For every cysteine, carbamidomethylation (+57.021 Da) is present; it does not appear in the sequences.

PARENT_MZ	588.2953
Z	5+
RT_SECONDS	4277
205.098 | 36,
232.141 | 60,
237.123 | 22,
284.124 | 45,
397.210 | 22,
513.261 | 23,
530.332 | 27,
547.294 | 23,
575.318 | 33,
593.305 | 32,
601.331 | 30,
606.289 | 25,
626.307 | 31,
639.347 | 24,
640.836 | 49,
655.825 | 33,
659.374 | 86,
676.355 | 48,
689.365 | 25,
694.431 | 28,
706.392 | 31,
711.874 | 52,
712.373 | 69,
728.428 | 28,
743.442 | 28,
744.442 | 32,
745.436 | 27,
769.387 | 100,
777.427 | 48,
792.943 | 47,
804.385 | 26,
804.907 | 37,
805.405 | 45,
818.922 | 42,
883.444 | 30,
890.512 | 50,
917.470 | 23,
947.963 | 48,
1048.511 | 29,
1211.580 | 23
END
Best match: GFGFVTYATVEEVDAAMNARPHKVDGR - 0.90
Calculated monoisotopic mass: 2936.4239 Da
Error: +5.5 ppm
Cleavages seen: 10 of 26
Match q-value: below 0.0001
Observed mass: 2936.440 Da
Residues whose order the peaks leave open: G1-F2, G3-V10, N18-D25, G26-R27
Fragment annotation: 232.141: y2; 575.318: y10++; 640.836: y11++; 676.355: y12++; 711.874: y13++; 769.387: y14++; 513.261: y14+++; 818.922: y15++; 883.444: y16++; 947.963: y17++; 205.098: b2; 712.373: y13++ iso1

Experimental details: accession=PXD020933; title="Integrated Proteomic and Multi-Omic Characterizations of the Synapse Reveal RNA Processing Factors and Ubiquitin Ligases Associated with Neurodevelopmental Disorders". The study's record names Homo sapiens and Mus musculus. Sample conditions: strain: hiPSC-derived induced neurons; material: induced neurons; time: 3 weeks; extract: postsynaptic density fraction. Digestion was done with trypsin. Acquisition: HCD on Q Exactive.